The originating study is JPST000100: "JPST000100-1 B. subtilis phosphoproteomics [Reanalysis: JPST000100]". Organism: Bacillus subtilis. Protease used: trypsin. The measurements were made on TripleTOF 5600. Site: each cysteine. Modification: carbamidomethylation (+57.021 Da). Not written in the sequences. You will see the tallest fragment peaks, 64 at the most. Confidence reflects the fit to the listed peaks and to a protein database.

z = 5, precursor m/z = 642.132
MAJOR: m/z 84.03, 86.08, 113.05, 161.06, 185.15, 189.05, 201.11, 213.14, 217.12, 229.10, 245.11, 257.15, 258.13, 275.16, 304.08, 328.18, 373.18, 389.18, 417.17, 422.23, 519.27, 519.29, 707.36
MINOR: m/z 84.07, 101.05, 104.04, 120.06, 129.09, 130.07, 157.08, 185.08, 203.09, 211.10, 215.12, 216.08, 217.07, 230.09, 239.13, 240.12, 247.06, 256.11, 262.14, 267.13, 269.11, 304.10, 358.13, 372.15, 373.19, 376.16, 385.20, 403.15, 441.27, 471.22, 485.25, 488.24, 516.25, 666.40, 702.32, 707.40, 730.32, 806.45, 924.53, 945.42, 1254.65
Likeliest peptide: GMDIVIVTTANTDEEARELLTQVGMPFQK (prob. 60%)
Neutral mass: 3205.624 Da
What each peak is: 519.29 -> y4, 707.36 -> y6, 304.10 -> b3, 417.17 -> b4, 516.25 -> b5